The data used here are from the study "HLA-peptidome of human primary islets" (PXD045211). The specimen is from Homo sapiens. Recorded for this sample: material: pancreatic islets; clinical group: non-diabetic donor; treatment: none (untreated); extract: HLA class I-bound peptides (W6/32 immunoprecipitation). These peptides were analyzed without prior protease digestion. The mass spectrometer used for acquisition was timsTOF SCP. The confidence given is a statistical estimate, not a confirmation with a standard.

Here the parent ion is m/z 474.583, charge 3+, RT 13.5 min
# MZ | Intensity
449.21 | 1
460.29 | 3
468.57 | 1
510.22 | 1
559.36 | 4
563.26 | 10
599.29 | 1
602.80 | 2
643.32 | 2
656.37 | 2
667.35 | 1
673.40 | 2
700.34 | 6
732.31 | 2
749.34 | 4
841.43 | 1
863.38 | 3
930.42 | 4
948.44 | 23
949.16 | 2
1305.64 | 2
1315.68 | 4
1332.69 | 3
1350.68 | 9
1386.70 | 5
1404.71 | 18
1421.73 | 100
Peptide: REYNWNVKNKA (near certain)
Modifications: none
Calculated monoisotopic mass: 1420.7211 Da
Bonds covered: 7 of 10
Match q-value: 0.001
Protein match: RNA polymerase II-associated factor 1 homolog (PAF1, Q8N7H5)
Residues: 293-303
Precursor neutral mass: 1420.727 Da
Ion assignments: 460.29 y(4), 559.36 y(5), 673.40 y(6), 449.21 b(3), 563.26 b(4), 749.34 b(5), 863.38 b(6), 602.80 b(9)^2+, 1332.69 b(10), 656.37 y(6)-17, 732.31 b(5)-17, 1421.73 prec